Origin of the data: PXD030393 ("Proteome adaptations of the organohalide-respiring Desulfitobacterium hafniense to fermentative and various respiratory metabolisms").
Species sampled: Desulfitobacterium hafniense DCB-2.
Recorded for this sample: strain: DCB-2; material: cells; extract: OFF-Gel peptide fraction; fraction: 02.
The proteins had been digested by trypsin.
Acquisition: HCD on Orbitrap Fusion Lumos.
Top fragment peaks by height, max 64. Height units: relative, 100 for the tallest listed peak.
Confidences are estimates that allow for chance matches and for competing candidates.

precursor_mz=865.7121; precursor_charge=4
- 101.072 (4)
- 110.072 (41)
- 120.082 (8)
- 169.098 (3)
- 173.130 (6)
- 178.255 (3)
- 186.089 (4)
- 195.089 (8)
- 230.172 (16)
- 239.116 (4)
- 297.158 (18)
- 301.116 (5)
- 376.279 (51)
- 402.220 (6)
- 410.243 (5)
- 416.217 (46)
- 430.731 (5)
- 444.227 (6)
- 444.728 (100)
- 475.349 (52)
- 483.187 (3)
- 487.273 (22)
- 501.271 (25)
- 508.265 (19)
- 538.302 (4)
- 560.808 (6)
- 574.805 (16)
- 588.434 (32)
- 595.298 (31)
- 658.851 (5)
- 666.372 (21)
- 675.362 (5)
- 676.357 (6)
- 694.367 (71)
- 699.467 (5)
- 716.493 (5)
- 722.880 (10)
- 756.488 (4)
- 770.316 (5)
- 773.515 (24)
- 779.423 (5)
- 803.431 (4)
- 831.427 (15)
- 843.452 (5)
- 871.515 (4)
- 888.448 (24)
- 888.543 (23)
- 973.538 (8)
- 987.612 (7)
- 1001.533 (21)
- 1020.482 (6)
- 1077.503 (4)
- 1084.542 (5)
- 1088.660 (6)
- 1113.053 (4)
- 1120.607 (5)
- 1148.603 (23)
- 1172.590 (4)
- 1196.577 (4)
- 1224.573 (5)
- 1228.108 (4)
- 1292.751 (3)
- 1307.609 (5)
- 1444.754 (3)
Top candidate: (tmt)-YDSVHGIFPAQIQHTEDGFTVDGQLVK(tmt), probability 99%
Formula: C151[13C]8H241N37[15N]2O47
Calculated mass: 3458.7876 Da
Mass error: +9.1 ppm
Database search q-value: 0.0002
Protein match: Glyceraldehyde-3-phosphate dehydrogenase (Dhaf_2781, B8FX86)
Location: 47-73
Precursor neutral mass: 3458.819 Da
Order taken from the database: Y1-D2, P9-A10, H14-D17
What each peak is: 376.28 y1, 475.35 y2, 588.43 y3, 716.49 y4, 773.52 y5, 888.54 y6, 987.61 y7, 1088.66 y8, 1292.75 y10, 508.27 b2, 595.30 b3, 694.37 b4, 831.43 b5, 416.22 b5^2+, 888.45 b6, 444.73 b6^2+, 1001.53 b7, 501.27 b7^2+, 1148.60 b8, 574.81 b8^2+, 658.85 b10^2+, 1444.75 b11, 722.88 b11^2+, 779.42 b12^2+, 843.45 b13^2+, 1084.54 b17^2+, 1113.05 b18^2+, 699.47 y4-NH3, 756.49 y5-NH3, 871.52 y6-NH3, 676.36 b4-H2O, 1228.11 b20-H2O^2+, 666.37 a4, 803.43 a5, 973.54 a7, 1120.61 a8, 169.10 int. PA, 186.09 int. GQ, 195.09 int. HG, 239.12 int. HT, 297.16 int. PAQ, 301.12 int. DGQ, 410.24 int. PAQI, 444.23 int. FPAQ, 483.19 int. HTED, 538.30 int. PAQIQ, 675.36 int. PAQIQH, 101.07 immonium Q, 110.07 immonium H, 120.08 immonium F, 230.17 intact tag